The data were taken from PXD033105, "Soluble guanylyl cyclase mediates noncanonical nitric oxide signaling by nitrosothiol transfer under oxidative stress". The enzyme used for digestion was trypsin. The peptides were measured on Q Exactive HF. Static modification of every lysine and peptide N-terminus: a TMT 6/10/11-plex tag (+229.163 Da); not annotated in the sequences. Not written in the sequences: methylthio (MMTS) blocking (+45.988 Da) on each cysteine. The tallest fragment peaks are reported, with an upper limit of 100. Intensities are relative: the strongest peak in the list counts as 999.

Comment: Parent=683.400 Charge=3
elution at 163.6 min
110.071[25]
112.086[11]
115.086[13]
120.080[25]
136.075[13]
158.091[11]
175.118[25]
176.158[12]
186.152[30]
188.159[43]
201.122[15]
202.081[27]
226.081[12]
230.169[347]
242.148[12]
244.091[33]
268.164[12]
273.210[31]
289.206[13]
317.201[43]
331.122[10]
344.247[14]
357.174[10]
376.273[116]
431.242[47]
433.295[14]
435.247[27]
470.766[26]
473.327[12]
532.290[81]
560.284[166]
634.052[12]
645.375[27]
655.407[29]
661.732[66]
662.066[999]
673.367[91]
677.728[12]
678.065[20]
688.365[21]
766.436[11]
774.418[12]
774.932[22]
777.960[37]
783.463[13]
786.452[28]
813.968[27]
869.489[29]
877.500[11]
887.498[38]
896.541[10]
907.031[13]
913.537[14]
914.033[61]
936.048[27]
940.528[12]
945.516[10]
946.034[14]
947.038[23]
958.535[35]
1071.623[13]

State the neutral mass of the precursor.
2047.178 Da, obtained as 3 × (m/z − 1.00728).

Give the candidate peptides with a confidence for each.
SNEILTAIIQGM(+15.99)RK 0.99

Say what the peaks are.
112.086 -> immonium R-NH3 | 230.169 -> tag ion | 289.206 -> a1 | 317.201 -> b1 | 357.174 -> int NEI | 376.273 -> y1 | 431.242 -> b2 | 532.290 -> a3 | 560.284 -> b3 | 645.375 -> a4 | 662.066 -> precursor-CH4SO³⁺ | 673.367 -> b4 | 677.728 -> precursor-NH3³⁺ | 678.065 -> precursor-NH3³⁺ iso1 | 786.452 -> b5 | 869.489 -> b6-H2O | 887.498 -> b6 | 940.528 -> b7-H2O | 958.535 -> b7 | 1071.623 -> b8